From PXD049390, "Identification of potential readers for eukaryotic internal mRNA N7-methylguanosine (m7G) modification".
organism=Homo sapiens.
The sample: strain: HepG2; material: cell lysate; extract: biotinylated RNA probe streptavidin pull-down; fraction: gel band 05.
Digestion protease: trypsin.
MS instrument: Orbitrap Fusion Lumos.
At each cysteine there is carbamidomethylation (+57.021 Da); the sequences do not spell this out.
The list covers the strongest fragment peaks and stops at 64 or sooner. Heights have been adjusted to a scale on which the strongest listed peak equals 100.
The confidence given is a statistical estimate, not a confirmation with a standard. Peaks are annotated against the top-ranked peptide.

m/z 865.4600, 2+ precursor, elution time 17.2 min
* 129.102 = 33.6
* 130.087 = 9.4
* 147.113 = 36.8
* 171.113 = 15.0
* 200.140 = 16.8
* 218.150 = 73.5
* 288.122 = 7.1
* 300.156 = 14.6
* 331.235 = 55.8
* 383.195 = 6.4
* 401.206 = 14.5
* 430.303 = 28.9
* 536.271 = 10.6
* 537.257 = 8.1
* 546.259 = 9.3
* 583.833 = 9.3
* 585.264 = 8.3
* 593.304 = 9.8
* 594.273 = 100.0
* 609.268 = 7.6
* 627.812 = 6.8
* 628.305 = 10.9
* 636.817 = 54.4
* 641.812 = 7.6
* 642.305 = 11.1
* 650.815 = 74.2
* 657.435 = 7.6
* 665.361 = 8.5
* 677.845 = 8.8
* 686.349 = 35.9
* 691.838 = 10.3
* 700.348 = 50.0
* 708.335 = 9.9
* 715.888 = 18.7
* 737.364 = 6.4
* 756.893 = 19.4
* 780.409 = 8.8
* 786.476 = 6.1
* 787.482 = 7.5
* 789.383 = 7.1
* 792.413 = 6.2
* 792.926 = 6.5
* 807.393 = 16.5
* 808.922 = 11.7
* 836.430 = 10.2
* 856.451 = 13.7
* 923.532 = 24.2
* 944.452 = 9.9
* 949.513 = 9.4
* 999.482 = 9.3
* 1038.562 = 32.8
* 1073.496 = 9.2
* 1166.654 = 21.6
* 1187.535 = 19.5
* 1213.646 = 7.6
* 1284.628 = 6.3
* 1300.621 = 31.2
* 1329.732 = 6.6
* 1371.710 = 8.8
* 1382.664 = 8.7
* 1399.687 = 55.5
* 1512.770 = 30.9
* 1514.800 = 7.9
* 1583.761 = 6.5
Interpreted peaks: 147.113 is y_1 +K | 218.150 is y_2 +A | 331.235 is y_3 +I | 430.303 is y_4 +V | 657.435 is y_6 +NI | 786.476 is y_7 +E | 923.532 is y_8 +H | 1038.562 is y_9 +D | 1166.654 is y_10 +K | 583.833 is y_10++ | 1329.732 is y_11 +Y | 665.361 is y_11++ | 715.888 is y_12++ +T | 780.409 is y_13++ +E | 808.922 is y_14++ +G | 171.113 is b_2 +LG | 300.156 is b_3 +E | 401.206 is b_4 +T | 807.393 is b_7 +YKD | 944.452 is b_8 +H | 1073.496 is b_9 +E | 537.257 is b_9++ | 1187.535 is b_10 +N | 594.273 is b_10++ | 1300.621 is b_11 +I | 650.815 is b_11++ | 1399.687 is b_12 +V | 700.348 is b_12++ | 1512.770 is b_13 +I | 756.893 is b_13++ | 792.413 is b_14++ +A | 129.102 is y_1-H2O | 130.087 is y_1-NH3 | 200.140 is y_2-H2O | 383.195 is b_4-H2O | 546.259 is b_5-H2O | 789.383 is b_7-H2O | 585.264 is b_10-H2O++ | 641.812 is b_11-H2O++ | 642.305 is b_11-NH3++ | 1382.664 is b_12-NH3 | 691.838 is b_12-NH3++ | 856.451 is p-H2O++ | 288.122 is GET internal
Best hit: LGETYKDHENIVIAK
Confidence in the match: 0.99
Elemental formula: C77H124N20O25
Theoretical neutral mass: 1728.9046 Da
Error: +0.5 ppm
Share of listed intensity explained: 80%
Backbone bonds with an ion: 14 of 14
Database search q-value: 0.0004
Neutral mass: 1728.905 Da